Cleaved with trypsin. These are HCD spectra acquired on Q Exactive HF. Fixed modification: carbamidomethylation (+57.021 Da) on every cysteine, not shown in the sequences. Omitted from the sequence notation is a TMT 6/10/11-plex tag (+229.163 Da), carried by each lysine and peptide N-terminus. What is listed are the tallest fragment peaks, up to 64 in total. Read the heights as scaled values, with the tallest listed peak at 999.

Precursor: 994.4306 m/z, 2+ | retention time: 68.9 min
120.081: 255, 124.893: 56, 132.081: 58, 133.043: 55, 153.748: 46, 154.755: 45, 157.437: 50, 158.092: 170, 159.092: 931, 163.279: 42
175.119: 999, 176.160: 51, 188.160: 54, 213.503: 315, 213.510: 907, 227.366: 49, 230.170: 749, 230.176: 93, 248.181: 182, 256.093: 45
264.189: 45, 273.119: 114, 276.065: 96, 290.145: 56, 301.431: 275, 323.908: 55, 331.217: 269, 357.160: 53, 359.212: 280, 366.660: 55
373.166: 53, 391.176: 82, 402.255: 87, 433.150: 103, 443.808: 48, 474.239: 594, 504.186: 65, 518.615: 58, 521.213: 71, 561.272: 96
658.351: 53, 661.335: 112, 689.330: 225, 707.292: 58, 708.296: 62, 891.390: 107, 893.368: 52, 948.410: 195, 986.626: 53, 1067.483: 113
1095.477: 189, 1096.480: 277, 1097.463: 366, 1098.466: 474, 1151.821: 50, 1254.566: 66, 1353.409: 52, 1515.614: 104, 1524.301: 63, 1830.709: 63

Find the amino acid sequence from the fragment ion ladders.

From precursor m/z 994.4306 and charge 2+, the neutral mass comes to 1986.847 Da.

Stepping through the y ions from the C-terminus, beginning from water plus a proton (19.018):
y1 175.119: +156.101 = R
y2 290.145: +115.026 = D
y4 521.213: +231.068 = a gap that fits A + C(+57.02) (order open)
y5 707.292: +186.079 = W
y6 893.368: +186.076 = W
y8 1097.463: +204.095 = a gap that fits F + G (order open)
From the final y ion to the full peptide (MH+): 890.39 = a gap, not read here

Stepping through the b ions from the N-terminus, beginning from a proton (1.007):
b1 359.212: +358.205 = E with the terminal +229.16
b2 474.239: +115.027 = D
b3 561.272: +87.033 = S
b4 689.330: +128.058 = Q
b6 891.390: +202.060 = a gap that fits A + M, or D + S (order open)
b7 948.410: +57.020 = G
b8 1095.477: +147.067 = F

Combined: EDSQ(202.060 Da)GFWW(231.068 Da)DR. These steps give only the mass of each gap.

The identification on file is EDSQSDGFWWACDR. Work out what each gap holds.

Gap 202.060 -> SD (202.059)
Gap 231.068 -> AC[+57.0215] (231.068)
Calculated mass 1986.837 Da; observed 1986.847 Da.

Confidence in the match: 0.99
Peak labels: 175.119: y1, 290.145: y2, 521.213: y4, 707.292: y5, 893.368: y6, 1097.463: y8, 359.212: b1, 474.239: b2, 561.272: b3, 689.330: b4, 891.390: b6, 948.410: b7, 1095.477: b8, 158.092: y1-NH3, 273.119: y2-NH3, 433.150: y3-NH3, 504.186: y4-NH3, 331.217: a1, 661.335: a4, 1067.483: a8, 276.065: CD internal, 373.166: WW internal, 391.176: GFW internal, 120.081: imm. F, 133.043: imm. C(cam), 159.092: imm. W, 230.170: tag ion, 1098.466: y8 13C